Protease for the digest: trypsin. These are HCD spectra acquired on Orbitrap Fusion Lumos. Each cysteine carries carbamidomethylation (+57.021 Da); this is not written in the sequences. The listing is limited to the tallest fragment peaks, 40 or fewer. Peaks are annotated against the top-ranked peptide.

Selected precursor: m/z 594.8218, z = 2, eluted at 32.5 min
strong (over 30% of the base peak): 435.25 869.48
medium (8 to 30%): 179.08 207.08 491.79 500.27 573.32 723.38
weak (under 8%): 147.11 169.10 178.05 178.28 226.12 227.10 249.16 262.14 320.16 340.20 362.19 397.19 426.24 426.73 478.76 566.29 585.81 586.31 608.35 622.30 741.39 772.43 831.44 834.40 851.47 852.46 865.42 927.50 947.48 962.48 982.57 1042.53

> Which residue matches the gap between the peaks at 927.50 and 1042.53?
The gap comes to 115.03. The residue that fits is aspartate (D), residue mass 115.03.

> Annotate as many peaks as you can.
  147.11 y1+
  262.14 y2+
  772.43 y7+
  869.48 y8+
  435.25 y8++
  982.57 y9+
  491.79 y9++
  207.08 b1+
  320.16 b2+
  927.50 b8+
  1042.53 b9+
  851.47 y8-H2O+
  852.46 y8-NH3+
  426.24 y8-H2O++
  426.73 y8-NH3++
  179.08 a1+
  585.81 prec-H2O++
  586.31 prec-NH3++
  608.35 int. PSRGPL

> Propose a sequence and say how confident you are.
[Carbamyl]-YIPSRGPLDK
Conf.: strong, 85%
Alternative assignments: other - very weak, 15%

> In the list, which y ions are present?
y1, y2, y7, y8 and y9.